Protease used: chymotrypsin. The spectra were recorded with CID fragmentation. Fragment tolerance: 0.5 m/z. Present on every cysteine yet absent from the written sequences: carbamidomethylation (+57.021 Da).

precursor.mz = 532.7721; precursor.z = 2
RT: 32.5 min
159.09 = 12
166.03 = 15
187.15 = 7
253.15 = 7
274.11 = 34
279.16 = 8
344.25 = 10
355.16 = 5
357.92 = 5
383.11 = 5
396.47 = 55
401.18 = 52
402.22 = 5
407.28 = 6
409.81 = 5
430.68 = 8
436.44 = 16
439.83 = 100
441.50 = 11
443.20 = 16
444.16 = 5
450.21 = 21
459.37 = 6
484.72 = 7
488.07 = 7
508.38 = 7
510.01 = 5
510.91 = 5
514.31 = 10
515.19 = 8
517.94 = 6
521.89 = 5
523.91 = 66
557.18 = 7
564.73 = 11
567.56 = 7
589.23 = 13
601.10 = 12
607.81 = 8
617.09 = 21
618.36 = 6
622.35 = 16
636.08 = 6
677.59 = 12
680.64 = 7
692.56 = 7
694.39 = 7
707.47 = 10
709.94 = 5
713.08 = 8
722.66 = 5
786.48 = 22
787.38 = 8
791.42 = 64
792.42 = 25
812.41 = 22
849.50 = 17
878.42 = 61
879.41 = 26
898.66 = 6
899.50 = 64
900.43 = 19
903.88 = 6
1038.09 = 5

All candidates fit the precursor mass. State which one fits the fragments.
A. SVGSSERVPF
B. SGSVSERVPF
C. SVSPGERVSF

Which one? C, SVSPGERVSF.

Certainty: 0.99
Peak assignments: 439.83 (y8^2), 523.91 (prec-H2O^2), 899.50 (b9), 791.42 (y7), 878.42 (y8), 396.47 (y7^2), 274.11 (b3), 879.41 (y8 13C), 792.42 (y7 13C), 812.41 (b8), 450.21 (b9^2), 900.43 (b9 13C), 166.03 (y1), 159.09 (a2), 187.15 (b2), 253.15 (y2), 508.38 (y4), 694.39 (y6), 557.18 (b6)